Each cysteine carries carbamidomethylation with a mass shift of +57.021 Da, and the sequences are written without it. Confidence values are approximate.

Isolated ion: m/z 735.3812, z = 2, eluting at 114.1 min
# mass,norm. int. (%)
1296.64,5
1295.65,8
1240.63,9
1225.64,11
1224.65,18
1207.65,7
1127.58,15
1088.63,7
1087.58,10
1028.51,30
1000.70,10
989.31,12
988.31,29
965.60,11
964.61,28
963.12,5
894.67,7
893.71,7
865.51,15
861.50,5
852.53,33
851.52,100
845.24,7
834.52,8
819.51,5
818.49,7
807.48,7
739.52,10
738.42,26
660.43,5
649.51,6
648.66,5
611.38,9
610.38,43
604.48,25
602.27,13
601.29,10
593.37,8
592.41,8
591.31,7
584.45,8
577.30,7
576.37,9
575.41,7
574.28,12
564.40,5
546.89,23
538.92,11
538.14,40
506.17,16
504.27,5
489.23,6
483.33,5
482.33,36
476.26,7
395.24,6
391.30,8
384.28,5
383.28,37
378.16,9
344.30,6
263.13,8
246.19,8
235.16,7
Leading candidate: DFDQLLQQVHAR (0.99)
Precursor error: +3.8 ppm
Share of listed intensity explained: 63%
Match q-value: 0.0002
From protein: Alpha-amylase (B9G79_07785, A0A1Z3N7P8)
Species: Bdellovibrio bacteriovorus
Stretches of unproven order: D1-F2
Fragment annotation: a2 235.16, y2 246.19, b2 263.13, b3 378.16, y3 383.28, y3 M+1 384.28, y4 482.33, y4 M+1 483.33, b4-NH3 489.23, b4 506.17, y9(2+) 546.89, a5 591.31, y5-H2O 592.41, y5-NH3 593.37, b5-H2O 601.29, b5-NH3 602.27, y10(2+) 604.48, y5 610.38, y5 M+1 611.38, y6 738.42, y6 M+1 739.52, y7-NH3 834.52, y7 851.52, y7 M+1 852.53, y8 964.61, y8 M+1 965.60, b9 1087.58, b9 M+1 1088.63, b10 1224.65, b10 M+1 1225.64, b11 1295.65, b11 M+1 1296.64

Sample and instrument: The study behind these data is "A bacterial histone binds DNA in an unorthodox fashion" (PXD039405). Sample details: organism: Bdellovibrio bacteriovorus; material: cells; extract: sucrose gradient top fraction (soluble cytosolic proteins); method: LTQ Orbitrap Velos, CID, 120 min stepped gradient. Proteolytic enzyme: trypsin. The peptide ions were fragmented by CID. Fragment masses are of low resolution, good to about 0.5 m/z.